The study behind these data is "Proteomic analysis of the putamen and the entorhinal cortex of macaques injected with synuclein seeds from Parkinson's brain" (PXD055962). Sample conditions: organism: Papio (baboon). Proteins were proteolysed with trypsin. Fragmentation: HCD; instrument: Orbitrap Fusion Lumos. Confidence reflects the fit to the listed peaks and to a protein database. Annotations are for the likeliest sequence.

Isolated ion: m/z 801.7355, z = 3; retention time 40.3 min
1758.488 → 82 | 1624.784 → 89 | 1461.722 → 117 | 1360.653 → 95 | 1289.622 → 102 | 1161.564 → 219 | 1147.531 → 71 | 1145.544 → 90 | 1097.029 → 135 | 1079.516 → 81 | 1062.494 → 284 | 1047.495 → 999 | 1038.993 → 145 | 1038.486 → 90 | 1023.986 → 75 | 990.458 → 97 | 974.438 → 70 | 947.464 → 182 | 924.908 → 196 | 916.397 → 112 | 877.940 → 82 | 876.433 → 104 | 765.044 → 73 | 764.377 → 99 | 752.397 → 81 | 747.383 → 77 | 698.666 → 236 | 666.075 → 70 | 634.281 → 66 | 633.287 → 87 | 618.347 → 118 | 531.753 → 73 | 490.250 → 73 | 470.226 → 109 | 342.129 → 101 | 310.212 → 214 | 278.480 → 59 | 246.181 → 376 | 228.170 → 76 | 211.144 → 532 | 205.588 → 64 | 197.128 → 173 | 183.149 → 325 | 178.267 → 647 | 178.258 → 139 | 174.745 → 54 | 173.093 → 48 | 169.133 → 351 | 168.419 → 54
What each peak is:
246.181  y2 +VK
490.250  y4 +ED
618.347  y5 +K
747.383  y6 +E
876.433  y7 +E
947.464  y8 +A
1062.494  y9 +D
531.753  y9++
1161.564  y10 +V
1289.622  y11 +Q
1360.653  y12 +A
1461.722  y13 +T
1624.784  y14 +Y
1047.495  y18++
698.666  y18+++
1097.029  y19++ +V
1145.544  y20++ +P
211.144  b2 +IP
310.212  b3 +V
764.377  b14++
1079.516  b19++
228.170  y2-H2O
990.458  y17-NH3++
1038.486  y18-H2O++
1038.993  y18-NH3++
183.149  a2
169.133  internal-PV-CO
173.093  internal-TA
197.128  internal-PV
342.129  internal-PED
470.226  internal-PEDK
633.287  internal-PEDKY
Assignment: IPVPEDKYTAQVDAEEKEDVK
Match probability: 99%
Calculated monoisotopic mass: 2402.1853 Da | Intensity explained: 75% | Backbone bonds with an ion: 15 of 20 | Measured neutral mass: 2402.185 Da